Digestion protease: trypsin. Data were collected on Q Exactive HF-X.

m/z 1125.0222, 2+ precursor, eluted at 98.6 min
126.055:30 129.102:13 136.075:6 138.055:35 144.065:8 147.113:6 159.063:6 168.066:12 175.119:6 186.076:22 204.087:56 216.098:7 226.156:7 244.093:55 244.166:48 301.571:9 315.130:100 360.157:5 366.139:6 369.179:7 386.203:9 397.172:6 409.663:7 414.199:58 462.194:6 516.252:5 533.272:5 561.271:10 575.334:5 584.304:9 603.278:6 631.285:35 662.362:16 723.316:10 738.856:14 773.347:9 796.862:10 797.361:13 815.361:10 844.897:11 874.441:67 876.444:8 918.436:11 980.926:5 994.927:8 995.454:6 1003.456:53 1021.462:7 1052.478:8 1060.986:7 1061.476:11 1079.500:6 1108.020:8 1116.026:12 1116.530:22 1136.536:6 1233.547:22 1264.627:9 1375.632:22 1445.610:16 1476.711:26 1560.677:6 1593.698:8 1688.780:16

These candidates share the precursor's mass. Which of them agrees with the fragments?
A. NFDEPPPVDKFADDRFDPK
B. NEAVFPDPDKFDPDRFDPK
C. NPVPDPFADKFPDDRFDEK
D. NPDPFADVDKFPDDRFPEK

Choice B (NEAVFPDPDKFDPDRFDPK). Count the b and y ions that match: 5 for A, 18 for B, 2 for C and 1 for D.

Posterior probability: 0.90
Annotated peaks:
- 129.102: y1-H2O
- 147.113: y1
- 216.098: a2
- 226.156: y2-H2O
- 244.093: b2
- 244.166: y2
- 315.130: b3
- 360.157: int FPD
- 386.203: a4
- 397.172: b4-NH3
- 414.199: b4
- 533.272: a5
- 561.271: b5
- 603.278: int PDKFD
- 631.285: int PDRFD
- 662.362: y5
- 738.856: y12^2
- 773.347: b7
- 844.897: y14^2
- 874.441: y7
- 918.436: y15^2
- 994.927: b17-NH3^2
- 1003.456: b17^2
- 1116.026: prec-H2O^2
- 1116.530: prec-NH3^2
- 1136.536: y9
- 1264.627: y10
- 1375.632: b12
- 1476.711: y12
- 1688.780: y14